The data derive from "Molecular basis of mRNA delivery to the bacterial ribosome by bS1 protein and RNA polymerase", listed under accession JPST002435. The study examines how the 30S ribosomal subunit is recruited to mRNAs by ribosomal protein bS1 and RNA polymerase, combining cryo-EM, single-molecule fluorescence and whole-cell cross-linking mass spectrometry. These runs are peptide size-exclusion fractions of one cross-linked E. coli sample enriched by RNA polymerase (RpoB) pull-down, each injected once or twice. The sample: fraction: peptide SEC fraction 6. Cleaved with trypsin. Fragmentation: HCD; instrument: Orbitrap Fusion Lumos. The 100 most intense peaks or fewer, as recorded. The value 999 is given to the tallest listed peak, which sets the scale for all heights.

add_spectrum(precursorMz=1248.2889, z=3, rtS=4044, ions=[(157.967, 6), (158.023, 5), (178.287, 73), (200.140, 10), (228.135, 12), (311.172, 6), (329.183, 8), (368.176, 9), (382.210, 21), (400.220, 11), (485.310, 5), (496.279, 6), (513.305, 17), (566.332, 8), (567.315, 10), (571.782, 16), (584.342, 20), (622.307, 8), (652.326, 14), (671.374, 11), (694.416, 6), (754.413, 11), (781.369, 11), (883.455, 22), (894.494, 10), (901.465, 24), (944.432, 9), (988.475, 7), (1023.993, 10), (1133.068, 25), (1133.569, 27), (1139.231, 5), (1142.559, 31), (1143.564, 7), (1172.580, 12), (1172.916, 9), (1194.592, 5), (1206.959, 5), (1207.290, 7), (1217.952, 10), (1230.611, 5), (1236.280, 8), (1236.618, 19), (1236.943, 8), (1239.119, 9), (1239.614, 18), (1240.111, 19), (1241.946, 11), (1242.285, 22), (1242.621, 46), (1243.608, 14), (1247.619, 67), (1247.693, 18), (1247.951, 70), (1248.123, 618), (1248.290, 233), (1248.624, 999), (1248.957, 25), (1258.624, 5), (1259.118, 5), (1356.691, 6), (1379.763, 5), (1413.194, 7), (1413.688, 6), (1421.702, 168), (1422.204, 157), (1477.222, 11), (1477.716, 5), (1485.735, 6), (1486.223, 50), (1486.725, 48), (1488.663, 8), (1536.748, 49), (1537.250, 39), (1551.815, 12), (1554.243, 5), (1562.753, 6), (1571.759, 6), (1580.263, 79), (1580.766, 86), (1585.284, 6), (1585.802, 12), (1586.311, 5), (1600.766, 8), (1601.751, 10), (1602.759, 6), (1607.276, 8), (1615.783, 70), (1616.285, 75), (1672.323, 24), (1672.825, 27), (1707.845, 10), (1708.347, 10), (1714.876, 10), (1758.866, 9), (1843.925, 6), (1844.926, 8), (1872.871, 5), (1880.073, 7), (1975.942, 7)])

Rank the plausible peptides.
#1 NLTALASTEPTQQDLLAFLDDELTPNNQEEQKR: 99%

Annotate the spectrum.
200.140 a2, 228.135 b2, 311.172 b3-H2O, 329.183 b3, 382.210 b4-H2O, 400.220 b4, 485.310 a5, 496.279 b5-NH3, 513.305 b5, 566.332 b6-H2O, 567.315 b6-NH3, 571.782 y9++, 584.342 b6, 622.307 y10++, 671.374 b7, 754.413 b8-H2O, 883.455 b9-H2O, 901.465 b9, 988.475 y16++, 1023.993 y17++, 1142.559 y9, 1143.564 y9 isotope, 1172.580 y31+++, 1172.916 y31+++ isotope, 1194.592 y20++, 1243.608 y10, 1248.290 precursor+++, 1248.624 precursor+++ isotope, 1248.957 precursor+++ 2nd isotope, 1258.624 y21++, 1259.118 y21++ isotope, 1356.691 y11, 1413.194 y24-NH3++, 1413.688 y24-NH3++ isotope, 1421.702 y24++, 1422.204 y24++ isotope, 1477.222 y25-H2O++, 1477.716 y25-H2O++ isotope, 1485.735 y12, 1486.223 y25++, 1486.725 y25++ isotope, 1536.748 y26++, 1537.250 y26++ isotope, 1580.263 y27++, 1580.766 y27++ isotope, 1600.766 y13, 1615.783 y28++, 1616.285 y28++ isotope, 1672.323 y29++, 1672.825 y29++ isotope, 1707.845 y30++, 1708.347 y30++ isotope, 1975.942 y16